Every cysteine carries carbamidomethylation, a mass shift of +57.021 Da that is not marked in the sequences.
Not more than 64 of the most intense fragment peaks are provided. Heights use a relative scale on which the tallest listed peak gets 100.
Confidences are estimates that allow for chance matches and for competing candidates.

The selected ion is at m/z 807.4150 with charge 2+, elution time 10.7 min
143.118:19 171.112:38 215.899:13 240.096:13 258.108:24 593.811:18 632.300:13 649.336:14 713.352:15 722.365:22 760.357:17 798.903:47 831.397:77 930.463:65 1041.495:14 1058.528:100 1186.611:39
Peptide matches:
* AVEQKQVAQQEAER [0.99]
Elemental formula: C66H112N22O25 | Theoretical neutral mass: 1612.8169 Da | Precursor mass error: -0.9 ppm | Bond coverage: 7 of 13 | Observed mass: 1612.815 Da | Residues whose order the peaks leave open: A1-V2, E3-Q4, Q10-R14
Marked peaks: a2 at 143.118, b2 at 171.112, internal-EQ-18 at 240.096, internal-EQ at 258.108, y10^2 at 593.811, y5 at 632.300, y11-17^2 at 649.336, y12-18^2 at 713.352, y12^2 at 722.365, y6 at 760.357, parent-17^2 at 798.903, y7 at 831.397, y8 at 930.463, y9-17 at 1041.495, y9 at 1058.528, y10 at 1186.611

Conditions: Cleavage enzyme: trypsin. Note that the instrument was Q Exactive HF.